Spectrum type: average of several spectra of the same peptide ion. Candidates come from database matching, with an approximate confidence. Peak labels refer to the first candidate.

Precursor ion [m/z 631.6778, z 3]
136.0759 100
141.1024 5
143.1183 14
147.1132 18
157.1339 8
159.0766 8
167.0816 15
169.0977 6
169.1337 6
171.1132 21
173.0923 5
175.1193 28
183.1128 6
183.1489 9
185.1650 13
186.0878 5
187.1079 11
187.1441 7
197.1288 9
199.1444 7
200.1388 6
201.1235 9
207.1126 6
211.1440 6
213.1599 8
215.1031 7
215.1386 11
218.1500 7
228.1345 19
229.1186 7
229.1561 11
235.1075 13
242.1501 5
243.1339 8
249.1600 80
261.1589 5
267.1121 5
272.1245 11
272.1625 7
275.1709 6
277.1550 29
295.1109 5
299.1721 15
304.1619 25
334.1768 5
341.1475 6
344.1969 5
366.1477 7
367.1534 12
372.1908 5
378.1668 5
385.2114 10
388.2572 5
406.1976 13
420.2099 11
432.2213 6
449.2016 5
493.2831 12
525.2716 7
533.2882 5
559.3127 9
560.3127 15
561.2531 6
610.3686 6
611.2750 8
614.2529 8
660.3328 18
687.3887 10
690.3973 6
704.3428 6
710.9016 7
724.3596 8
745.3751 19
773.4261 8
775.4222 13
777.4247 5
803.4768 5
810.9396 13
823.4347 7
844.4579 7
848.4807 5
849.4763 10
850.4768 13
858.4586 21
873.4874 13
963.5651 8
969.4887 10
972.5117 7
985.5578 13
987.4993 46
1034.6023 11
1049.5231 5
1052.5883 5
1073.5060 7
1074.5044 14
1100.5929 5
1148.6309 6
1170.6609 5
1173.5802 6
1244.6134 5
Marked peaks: 175.12 is y1, 304.16 is y2, 432.22 is y3, 660.33 is y5, 844.46 is y7, 972.51 is y8, 159.08 is b2, 272.16 is b3
Call: TGIAEHIK(+71.04)QAIVEQER (0.90)
Modified residues: propionamide on K8
Theoretical neutral mass: 1892.0116 Da
From protein: 5-methyltetrahydropteroyltriglutamate--homocysteine methyltransferase (metE, P25665)
Organism: Escherichia coli

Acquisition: The biological source of the sample is Escherichia coli. The method of fragmentation was HCD.